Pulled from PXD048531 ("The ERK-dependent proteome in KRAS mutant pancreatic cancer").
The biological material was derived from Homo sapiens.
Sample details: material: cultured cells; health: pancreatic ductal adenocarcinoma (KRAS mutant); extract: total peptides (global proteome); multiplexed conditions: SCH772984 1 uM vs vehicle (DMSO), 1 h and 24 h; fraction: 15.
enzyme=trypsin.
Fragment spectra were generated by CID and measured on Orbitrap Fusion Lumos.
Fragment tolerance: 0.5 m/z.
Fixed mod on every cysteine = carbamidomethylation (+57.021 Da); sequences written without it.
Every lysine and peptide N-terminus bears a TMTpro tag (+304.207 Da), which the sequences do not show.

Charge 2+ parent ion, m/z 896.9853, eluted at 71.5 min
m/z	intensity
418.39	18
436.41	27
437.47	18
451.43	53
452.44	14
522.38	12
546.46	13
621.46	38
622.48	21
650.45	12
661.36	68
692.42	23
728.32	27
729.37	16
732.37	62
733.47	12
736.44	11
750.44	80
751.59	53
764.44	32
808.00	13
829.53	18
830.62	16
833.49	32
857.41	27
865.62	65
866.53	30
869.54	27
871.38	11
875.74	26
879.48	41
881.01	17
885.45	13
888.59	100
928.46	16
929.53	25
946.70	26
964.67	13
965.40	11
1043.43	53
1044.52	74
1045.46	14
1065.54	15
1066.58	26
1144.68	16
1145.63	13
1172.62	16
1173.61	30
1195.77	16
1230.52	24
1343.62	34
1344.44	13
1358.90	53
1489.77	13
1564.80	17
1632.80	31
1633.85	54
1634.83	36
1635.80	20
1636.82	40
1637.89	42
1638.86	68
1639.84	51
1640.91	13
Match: MYETVDEGLK
Probability: 99%
Mods: only the fixed ones
Molecular formula: C67[13C]14H131N13[15N]4O25S
Calculated monoisotopic mass: 1791.9574 Da
Bond coverage: 7 of 9
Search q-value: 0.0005
Organism: Homo sapiens
Measured neutral mass: 1791.956 Da
Order not shown by the fragments: Y2-E3, G8-L9
Ions assigned: 436.41 b1; 451.43 y1; 452.44 y1 isotope; 546.46 y2-H2O; 621.46 y3; 728.32 b3; 729.37 b3 isotope; 750.44 y4; 829.53 b4; 865.62 y5; 866.53 y5 isotope; 928.46 b5; 964.67 y6; 1043.43 b6; 1065.54 y7; 1172.62 b7